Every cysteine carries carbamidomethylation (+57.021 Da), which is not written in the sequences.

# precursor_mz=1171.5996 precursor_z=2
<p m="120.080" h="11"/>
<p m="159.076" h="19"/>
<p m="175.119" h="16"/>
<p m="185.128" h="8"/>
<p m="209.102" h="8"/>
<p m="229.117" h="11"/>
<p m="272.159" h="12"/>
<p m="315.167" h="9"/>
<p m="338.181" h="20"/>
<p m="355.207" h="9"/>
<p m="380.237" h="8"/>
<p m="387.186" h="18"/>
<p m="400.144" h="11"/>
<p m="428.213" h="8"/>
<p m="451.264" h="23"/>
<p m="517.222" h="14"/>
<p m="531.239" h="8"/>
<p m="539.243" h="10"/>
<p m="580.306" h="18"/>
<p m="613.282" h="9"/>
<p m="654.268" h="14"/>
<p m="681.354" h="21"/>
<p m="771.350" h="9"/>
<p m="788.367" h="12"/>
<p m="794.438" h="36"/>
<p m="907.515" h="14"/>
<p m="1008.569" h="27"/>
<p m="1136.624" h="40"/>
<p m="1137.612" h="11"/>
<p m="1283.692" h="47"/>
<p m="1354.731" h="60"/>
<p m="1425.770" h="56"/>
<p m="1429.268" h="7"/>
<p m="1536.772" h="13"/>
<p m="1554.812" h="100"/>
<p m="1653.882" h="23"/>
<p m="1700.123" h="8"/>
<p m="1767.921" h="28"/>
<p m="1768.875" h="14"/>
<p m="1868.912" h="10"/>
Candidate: SALDSTNVEAAFQTILTEIYR
Est. probability: 0.99
PTMs: none | Precursor error: +1.9 ppm | Matched intensity: 78% | Source protein: Ras-related protein Rab-11A (RAB11A, P62491) | Location: 154-174
Annotation:
y1: 175.119
y2: 338.181
y3: 451.264
y4: 580.306
y5: 681.354
y6: 794.438
y7: 907.515
y8: 1008.569
y9: 1136.624
y10: 1283.692
y11: 1354.731
y12: 1425.770
y13: 1554.812
y14: 1653.882
y15: 1767.921
b2: 159.076
b3: 272.159
b4: 387.186
b8-NH3: 771.350
AL internal: 185.128
LD internal: 229.117
TNV internal: 315.167
immonium F: 120.080

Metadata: The biological material was derived from Homo sapiens. Sample conditions: clinical group: histologically normal; time: adult; material: B cells; extract: basic reversed-phase peptide fractionation; method: basic reversed-phase fractionation, LTQ Orbitrap Elite; fraction: 07. Ion dissociation was performed by HCD.